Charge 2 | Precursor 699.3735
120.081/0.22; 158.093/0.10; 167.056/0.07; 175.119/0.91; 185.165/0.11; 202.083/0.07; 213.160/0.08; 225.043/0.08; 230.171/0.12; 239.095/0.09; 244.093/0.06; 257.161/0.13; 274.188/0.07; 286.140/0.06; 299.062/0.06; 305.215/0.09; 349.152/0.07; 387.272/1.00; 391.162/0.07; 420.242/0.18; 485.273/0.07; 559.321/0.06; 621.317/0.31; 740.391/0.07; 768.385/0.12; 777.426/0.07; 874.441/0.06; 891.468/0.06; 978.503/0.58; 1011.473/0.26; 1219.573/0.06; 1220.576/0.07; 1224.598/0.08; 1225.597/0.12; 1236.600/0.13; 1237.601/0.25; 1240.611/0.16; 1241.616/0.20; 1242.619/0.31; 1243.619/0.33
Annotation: 175.119 y1 +R, 274.188 y2 +V, 387.272 y3 +L, 559.321 y5 +GD, 777.426 y7 +FA, 891.468 y8 +N, 978.503 y9 +S, 420.242 b1 +(tmtpro)-D, 621.317 b3 +SN, 768.385 b4 +F, 1011.473 b7 +AGD, 158.093 y1-NH3, 257.161 y2-NH3, 485.273 y4-NH3, 874.441 y8-NH3, 740.391 a4, 185.165 LV-CO internal, 202.083 SN internal, 213.160 LV internal, 244.093 AGD internal, 286.140 GDL internal, 349.152 SNF internal, 391.162 FAGD internal, 120.081 F immonium, 305.215 cleaved tag
Candidate: (tmtpro)-DSNFAGDLVR
How sure: 99%
Mods: a TMTpro tag on the N-terminus
Calculated mass: 1396.7271 Da
Bonds covered: 8 of 9
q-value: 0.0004
Stretches of unproven order: G6-D7

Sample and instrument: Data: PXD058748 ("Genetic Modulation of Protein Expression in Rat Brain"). Origin (species): Rattus norvegicus. Sample details: material: whole brain. Enzymatic digestion was performed using trypsin. Fragment spectra were generated by HCD and measured on Orbitrap Fusion.